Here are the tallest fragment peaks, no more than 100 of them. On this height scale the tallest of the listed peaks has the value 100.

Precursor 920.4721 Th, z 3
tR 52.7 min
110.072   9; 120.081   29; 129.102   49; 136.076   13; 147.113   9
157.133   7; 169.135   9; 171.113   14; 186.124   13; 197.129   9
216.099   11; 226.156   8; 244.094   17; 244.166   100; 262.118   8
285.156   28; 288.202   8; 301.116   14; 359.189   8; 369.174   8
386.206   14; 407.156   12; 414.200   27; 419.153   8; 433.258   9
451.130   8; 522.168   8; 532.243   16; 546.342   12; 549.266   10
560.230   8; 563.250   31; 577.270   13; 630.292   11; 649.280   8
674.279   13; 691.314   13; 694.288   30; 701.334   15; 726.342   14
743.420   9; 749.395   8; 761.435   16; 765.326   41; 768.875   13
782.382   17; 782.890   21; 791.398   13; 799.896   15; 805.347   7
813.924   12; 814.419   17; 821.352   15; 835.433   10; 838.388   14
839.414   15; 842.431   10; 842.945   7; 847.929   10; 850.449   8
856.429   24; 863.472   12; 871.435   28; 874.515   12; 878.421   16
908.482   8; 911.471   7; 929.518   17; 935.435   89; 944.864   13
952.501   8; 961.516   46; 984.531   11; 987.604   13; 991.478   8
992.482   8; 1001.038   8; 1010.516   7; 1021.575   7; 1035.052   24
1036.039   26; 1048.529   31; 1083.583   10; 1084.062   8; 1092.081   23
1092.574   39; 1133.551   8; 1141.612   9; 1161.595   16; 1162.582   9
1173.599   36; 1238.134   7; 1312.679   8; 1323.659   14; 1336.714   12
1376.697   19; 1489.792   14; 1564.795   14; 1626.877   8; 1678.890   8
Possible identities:
#1 LGNEYNFPVVHLSQLLGLAMGM[Oxidation]DPK, almost certain, 98%
PTMs: oxidation on M22
Elemental formula: C124H195N31O36S2
Calculated monoisotopic mass: 2758.3822 Da
Mass error: +4.4 ppm
Explained intensity: 72%
Observed mass: 2758.394 Da
Assigned peaks: [(110.072, "immonium H"), (120.081, "immonium F"), (129.102, "y(1)-H2O"), (136.076, "immonium Y"), (147.113, "y(1)"), (169.135, "internal PV-CO"), (171.113, "b(2)"), (197.129, "internal PV"), (216.099, "internal SQ"), (226.156, "y(2)-H2O"), (244.094, "internal NE"), (244.166, "y(2)"), (262.118, "internal NF"), (285.156, "b(3)"), (301.116, "internal GNE"), (359.189, "y(3)"), (386.206, "a(4)"), (407.156, "internal NEY"), (414.200, "b(4)"), (433.258, "internal PVVH"), (451.130, "internal MGM[Oxidation]D"), (546.342, "internal PVVHL"), (549.266, "a(5)"), (560.230, "b(5)-NH3"), (563.250, "y(5)"), (577.270, "b(5)"), (630.292, "y(6)-CH4SO"), (674.279, "b(6)-NH3"), (691.314, "b(6)"), (694.288, "y(6)"), (701.334, "y(7)-CH4SO"), (765.326, "y(7)"), (791.398, "b(14)-NH3++"), (799.896, "b(14)++"), (813.924, "y(15)++"), (814.419, "y(8)-CH4SO"), (821.352, "b(7)-NH3"), (838.388, "b(7)"), (847.929, "b(15)-NH3++"), (856.429, "b(15)++"), (871.435, "y(9)-CH4SO"), (878.421, "y(8)"), (929.518, "y(18)-CH4SO++"), (935.435, "b(8)"), (952.501, "y(18)-H2O++"), (961.516, "y(18)++"), (1035.052, "y(19)++"), (1048.529, "y(10)"), (1092.081, "y(20)++"), (1092.574, "y(20)++ M+1"), (1133.551, "b(10)"), (1141.612, "y(21)-CH4SO++"), (1161.595, "y(11)"), (1173.599, "y(21)++"), (1238.134, "y(22)++"), (1323.659, "y(24)++"), (1376.697, "y(13)"), (1489.792, "y(14)")]

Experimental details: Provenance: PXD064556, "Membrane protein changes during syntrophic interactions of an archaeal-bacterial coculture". The study covers Nitratidesulfovibrio vulgaris str. Hildenborough and Methanococcus maripaludis S2. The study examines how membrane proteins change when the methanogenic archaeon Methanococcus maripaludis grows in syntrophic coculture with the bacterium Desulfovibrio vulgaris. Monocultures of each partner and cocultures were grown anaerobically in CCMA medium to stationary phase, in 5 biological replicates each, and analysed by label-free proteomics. The protein sample was treated with trypsin for digestion. Instrument and fragmentation method: Orbitrap Exploris 480, HCD.